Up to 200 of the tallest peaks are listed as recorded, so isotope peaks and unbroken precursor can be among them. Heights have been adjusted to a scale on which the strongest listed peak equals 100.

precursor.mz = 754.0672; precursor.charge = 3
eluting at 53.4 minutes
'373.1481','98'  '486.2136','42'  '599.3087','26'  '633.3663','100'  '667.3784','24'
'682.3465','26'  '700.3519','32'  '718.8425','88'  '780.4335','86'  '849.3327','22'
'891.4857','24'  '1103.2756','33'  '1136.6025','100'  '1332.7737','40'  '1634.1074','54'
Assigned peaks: 633.37 y5 | 780.43 y6 +F | 1136.60 y9 +DLQ | 486.21 b4 | 599.31 b5 +L | 700.35 b6 +T | 682.35 b6-H2O
Possible peptides:
* (ac)-SNELLTIDPVDLQFPFELK | 0.90
Modifications: acetylation on the N-terminus
Formula: C105H162N22O33
Monoisotopic mass: 2259.1675 Da
Precursor mass error: +5.4 ppm
Intensity explained: 52%
Bonds covered: 6 of 18
Protein: Vesicle-associated protein 1-2 (PVA12, Q9SHC8)
Position in protein: 2-20
Protein's organism: Arabidopsis thaliana
Order not fixed by the main ion series: S1-L4, I7-V10, D11-Q13, P15-K19

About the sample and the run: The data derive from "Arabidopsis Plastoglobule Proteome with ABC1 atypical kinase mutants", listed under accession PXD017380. Biological source: Arabidopsis thaliana. Enzyme: trypsin. For these measurements the instrument was Q Exactive.